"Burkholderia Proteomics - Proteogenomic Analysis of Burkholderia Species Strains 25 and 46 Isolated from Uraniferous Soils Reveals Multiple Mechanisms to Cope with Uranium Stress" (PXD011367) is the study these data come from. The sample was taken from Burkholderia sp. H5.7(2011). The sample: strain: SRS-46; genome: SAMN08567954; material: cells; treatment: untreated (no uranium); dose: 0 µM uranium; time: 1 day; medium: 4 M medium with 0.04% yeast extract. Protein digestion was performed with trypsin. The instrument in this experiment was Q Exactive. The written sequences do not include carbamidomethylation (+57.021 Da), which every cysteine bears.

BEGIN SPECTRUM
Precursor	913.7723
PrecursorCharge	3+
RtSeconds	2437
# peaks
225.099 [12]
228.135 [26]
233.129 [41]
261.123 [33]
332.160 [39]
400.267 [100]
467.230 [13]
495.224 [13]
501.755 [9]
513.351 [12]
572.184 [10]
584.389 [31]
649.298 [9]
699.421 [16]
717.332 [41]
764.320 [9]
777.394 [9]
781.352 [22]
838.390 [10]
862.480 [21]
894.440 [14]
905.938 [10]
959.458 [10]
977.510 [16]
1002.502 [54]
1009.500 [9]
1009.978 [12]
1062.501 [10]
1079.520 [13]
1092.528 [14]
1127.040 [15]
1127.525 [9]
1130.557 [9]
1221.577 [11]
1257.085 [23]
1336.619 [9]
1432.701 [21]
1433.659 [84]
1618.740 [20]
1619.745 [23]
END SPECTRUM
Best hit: GAVPYAYTANLGQPDEDDYDAIPKR (confidence 0.99)
Formula: C121H179N31O42
Mass error: +4.6 ppm
Explained intensity: 66%
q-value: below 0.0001
Neutral mass: 2738.295 Da
Residues the ladder does not order: G1-V3, P4-A9, N10-L11, G12-Q13, P14-D15, P23-R25
Annotation: {"b3": 228.135, "internal-PY-CO": 233.129, "internal-PY": 261.123, "internal-PYA": 332.160, "y3": 400.267, "internal-PYAY": 495.224, "y4": 513.351, "internal-PDEDD": 572.184, "y5": 584.389, "y6": 699.421, "y12^2+": 717.332, "y7": 862.480, "b9": 894.440, "y8": 977.510, "y9": 1092.528, "y10": 1221.577, "y12": 1433.659, "y14": 1618.740, "y14 isotope": 1619.745}